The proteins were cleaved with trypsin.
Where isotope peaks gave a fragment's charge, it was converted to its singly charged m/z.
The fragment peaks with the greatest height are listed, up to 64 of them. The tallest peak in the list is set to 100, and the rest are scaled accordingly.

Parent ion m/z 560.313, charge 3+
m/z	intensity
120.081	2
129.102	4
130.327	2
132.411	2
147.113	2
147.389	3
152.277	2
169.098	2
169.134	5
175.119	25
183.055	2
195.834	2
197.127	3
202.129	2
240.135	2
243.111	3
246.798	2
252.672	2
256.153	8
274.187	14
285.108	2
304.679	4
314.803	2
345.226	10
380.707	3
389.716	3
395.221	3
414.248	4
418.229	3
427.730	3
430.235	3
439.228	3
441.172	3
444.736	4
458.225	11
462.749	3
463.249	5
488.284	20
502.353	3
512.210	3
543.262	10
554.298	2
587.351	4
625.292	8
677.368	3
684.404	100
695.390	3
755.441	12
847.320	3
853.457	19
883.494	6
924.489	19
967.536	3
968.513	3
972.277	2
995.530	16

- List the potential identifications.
  TRVGPPSTGAAPVGGQVK (very high)

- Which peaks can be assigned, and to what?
  147.113 y1 +K, 488.284 y5, 587.351 y6 +V, 684.404 y7 +P, 755.441 y8 +A, 883.494 y10 +GA, 414.248 b4, 256.153 b5++ +P, 304.679 b6++ +P, 695.390 b7 +S, 853.457 b9 +TG, 924.489 b10 +A, 462.749 b10++, 995.530 b11 +A, 129.102 y1-H2O, 677.368 b7-H2O, 389.716 b8-H2O++, 418.229 b9-H2O++, 967.536 a11, 169.098 int(AP), 169.134 int(PV-CO), 197.127 int(PV), 240.135 int(AAP), 243.111 int(GGQ), 439.228 int(PVGGQ)